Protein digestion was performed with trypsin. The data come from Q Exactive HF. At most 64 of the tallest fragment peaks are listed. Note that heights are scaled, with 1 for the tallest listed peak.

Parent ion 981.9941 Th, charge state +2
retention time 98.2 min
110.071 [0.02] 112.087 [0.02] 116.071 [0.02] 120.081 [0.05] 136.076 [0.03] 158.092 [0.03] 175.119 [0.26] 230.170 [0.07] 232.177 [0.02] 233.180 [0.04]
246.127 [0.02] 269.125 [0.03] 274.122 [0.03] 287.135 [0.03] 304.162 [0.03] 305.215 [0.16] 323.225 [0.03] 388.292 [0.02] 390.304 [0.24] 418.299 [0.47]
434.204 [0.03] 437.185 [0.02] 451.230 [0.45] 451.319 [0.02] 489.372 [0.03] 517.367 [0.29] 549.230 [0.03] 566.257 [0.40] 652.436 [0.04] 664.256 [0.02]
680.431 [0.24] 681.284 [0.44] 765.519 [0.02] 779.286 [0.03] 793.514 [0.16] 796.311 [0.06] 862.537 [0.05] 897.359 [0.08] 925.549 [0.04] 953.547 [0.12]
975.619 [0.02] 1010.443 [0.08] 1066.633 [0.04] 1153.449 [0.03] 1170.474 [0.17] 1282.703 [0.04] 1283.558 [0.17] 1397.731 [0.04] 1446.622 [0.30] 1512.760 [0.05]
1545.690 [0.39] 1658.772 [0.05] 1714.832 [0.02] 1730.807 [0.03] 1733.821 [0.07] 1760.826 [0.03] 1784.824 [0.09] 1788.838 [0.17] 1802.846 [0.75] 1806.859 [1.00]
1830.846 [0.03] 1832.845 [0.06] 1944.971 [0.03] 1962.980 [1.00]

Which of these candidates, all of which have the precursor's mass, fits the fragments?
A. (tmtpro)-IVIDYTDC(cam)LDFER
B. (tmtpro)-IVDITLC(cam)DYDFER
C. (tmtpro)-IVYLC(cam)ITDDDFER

C.

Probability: 99%
Annotated peaks:
Imm-R-NH3 112.09
Imm-F 120.08
Imm-Y 136.08
y1-NH3 158.09
y1 175.12
LC(cam)-CO internal 246.13
LC(cam) internal 274.12
y2-NH3 287.14
y2 304.16
intact tag 305.22
a1 390.30
b1 418.30
y3-NH3 434.20
YLC(cam) internal 437.19
y3 451.23
a2 489.37
b2 517.37
y4-NH3 549.23
y4 566.26
a3 652.44
y5-NH3 664.26
b3 680.43
y5 681.28
a4 765.52
y6-NH3 779.29
b4 793.51
y6 796.31
y7 897.36
a5 925.55
b5 953.55
y8 1010.44
b6 1066.63
y9-NH3 1153.45
y9 1170.47
b8 1282.70
y10 1283.56
b9 1397.73
y11 1446.62
b10 1512.76
y12 1545.69
precursor 1962.98